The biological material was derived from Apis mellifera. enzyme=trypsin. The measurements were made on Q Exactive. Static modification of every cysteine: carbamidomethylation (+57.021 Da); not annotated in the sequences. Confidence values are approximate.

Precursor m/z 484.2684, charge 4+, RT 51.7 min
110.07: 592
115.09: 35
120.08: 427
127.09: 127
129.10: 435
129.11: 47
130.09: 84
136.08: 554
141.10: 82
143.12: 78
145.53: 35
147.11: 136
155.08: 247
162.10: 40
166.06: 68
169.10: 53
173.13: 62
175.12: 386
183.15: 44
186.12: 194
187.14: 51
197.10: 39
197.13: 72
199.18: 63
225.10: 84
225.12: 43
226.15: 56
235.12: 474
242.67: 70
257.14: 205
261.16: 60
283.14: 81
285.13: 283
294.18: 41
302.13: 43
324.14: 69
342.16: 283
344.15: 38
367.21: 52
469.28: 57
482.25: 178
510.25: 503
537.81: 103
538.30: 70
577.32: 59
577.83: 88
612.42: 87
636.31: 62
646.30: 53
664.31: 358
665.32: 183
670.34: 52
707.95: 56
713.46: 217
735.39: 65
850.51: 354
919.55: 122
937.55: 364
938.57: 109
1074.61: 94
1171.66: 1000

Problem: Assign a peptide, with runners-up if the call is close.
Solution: HFGPAPGVPHSHTKPLVR
Match confidence: 99%

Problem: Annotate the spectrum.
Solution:
* 110.07 = H immonium
* 120.08 = F immonium
* 127.09 = int GP-CO
* 129.11 = R immonium
* 141.10 = int PA-CO
* 155.08 = int GP
* 169.10 = int PA
* 175.12 = y1
* 197.13 = int VP
* 225.10 = int HS
* 226.15 = int KP
* 235.12 = int PH
* 242.67 = y4 2+
* 257.14 = a2
* 285.13 = b2
* 324.14 = b3-H2O
* 342.16 = b3
* 469.28 = y8 2+
* 482.25 = a5
* 510.25 = b5
* 537.81 = y9 2+
* 577.32 = y10-H2O 2+
* 577.83 = y10-NH3 2+
* 612.42 = y5
* 646.30 = b7-H2O
* 664.31 = b7
* 713.46 = y6
* 850.51 = y7
* 919.55 = y8-H2O
* 937.55 = y8
* 1074.61 = y9
* 1171.66 = y10